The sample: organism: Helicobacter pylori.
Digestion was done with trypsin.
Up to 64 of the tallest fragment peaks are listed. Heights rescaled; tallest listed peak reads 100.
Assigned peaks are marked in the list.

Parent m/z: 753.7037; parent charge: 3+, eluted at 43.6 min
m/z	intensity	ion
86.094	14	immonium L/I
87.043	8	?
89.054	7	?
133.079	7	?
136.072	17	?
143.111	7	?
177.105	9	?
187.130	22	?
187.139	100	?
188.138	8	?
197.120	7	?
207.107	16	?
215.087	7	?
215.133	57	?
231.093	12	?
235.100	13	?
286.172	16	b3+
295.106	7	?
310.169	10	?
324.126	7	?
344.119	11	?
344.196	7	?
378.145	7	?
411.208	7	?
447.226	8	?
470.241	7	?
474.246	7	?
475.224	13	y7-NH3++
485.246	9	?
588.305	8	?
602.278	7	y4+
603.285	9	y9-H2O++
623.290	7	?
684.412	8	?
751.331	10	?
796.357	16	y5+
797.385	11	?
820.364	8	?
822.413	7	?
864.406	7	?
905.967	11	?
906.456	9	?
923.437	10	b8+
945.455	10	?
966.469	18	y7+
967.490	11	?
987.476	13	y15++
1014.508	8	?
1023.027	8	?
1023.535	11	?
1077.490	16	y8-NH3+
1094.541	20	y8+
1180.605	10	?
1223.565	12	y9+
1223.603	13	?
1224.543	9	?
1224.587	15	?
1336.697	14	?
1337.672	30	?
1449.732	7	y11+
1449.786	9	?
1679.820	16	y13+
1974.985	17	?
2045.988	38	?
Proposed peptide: TLAYMTELIEQGIH[Carbamidomethyl]EYYK
Match probability: 45%
Other candidates: TLAYMTEIIEQGIH[Carbamidomethyl]EYYK (confidence 45%)
I/L variants: identical fragment masses.
Neutral mass: 2258.089 Da